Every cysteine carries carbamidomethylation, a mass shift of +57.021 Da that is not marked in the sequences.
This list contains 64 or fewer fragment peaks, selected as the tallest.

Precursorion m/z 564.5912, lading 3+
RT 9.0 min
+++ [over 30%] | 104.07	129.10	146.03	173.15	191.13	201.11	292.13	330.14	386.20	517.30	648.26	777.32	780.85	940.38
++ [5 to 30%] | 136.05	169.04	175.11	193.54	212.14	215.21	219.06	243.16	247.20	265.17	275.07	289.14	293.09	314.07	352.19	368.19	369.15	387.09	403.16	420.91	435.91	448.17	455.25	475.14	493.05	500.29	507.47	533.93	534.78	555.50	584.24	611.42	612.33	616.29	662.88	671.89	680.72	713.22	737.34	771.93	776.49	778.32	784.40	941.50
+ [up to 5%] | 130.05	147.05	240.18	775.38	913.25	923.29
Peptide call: MSIEYKYEMMPNR
Confidence: 99%
PTMs: none | Elemental formula: C73H114N18O22S3 | Calculated monoisotopic mass: 1690.7517 Da | Precursor error: +0.0 ppm | Matched intensity: 57% | Residues whose order the peaks leave open: none
Peak annotations: 175.11: y1; 289.14: y2; 386.20: y3; 517.30: y4; 648.26: y5; 777.32: y6; 940.38: y7; 534.78: y8²⁺; 616.29: y9²⁺; 680.72: y10²⁺; 737.34: y11²⁺; 780.85: y12²⁺; 219.06: b2; 369.15: y3-NH3; 500.29: y4-NH3; 671.89: y10-H2O²⁺; 771.93: y12-H2O²⁺; 314.07: b3-H2O; 191.13: a2; 104.07: imm. M; 136.05: imm. Y; 387.09: y3 iso1; 778.32: y6 iso1; 941.50: y7 iso1

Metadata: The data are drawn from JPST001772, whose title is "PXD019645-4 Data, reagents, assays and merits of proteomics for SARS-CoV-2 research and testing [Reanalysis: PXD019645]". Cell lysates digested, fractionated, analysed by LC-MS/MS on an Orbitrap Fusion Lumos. The sample was digested using trypsin. The instrument was Orbitrap Fusion Lumos. Fragment m/z values are accurate only to about 0.5.